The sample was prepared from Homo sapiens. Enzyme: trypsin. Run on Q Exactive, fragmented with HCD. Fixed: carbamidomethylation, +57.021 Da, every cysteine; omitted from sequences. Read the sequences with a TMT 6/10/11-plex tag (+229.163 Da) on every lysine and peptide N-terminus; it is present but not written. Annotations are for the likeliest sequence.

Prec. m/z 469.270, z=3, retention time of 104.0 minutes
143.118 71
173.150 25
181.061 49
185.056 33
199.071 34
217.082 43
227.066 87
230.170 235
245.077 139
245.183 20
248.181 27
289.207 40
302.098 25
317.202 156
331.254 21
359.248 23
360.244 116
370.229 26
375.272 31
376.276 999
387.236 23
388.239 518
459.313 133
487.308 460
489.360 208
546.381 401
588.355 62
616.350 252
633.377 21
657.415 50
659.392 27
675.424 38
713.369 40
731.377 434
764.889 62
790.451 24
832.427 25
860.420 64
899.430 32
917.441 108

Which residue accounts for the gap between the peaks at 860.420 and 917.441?
The match is glycine (G): gap 57.021, residue mass 57.021.

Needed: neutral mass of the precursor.
The expression (m/z − 1.00728) × 3 evaluates to 1404.788 Da.

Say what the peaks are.
217.082 = internal-ED-CO; 227.066 = internal-ED-H2O; 230.170 = intact tag; 245.077 = internal-ED; 245.183 = y2++; 289.207 = a1; 302.098 = internal-DEG; 317.202 = b1; 359.248 = y1-NH3; 360.244 = a2; 370.229 = b2-H2O; 376.276 = y1; 388.239 = b2; 459.313 = a3; 487.308 = b3; 489.360 = y2; 546.381 = y3; 588.355 = a4; 616.350 = b4; 657.415 = y4-H2O; 675.424 = y4; 713.369 = b5-H2O; 731.377 = b5; 790.451 = y5; 832.427 = a6; 860.420 = b6; 899.430 = b7-H2O; 917.441 = b7

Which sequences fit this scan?
SAVEDEGLK (very high)

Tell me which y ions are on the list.
y1, y2, y3, y4 and y5.

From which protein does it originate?
Heat shock 70 kDa protein 1A (HSPA1A, P0DMV8), residues 551 to 559.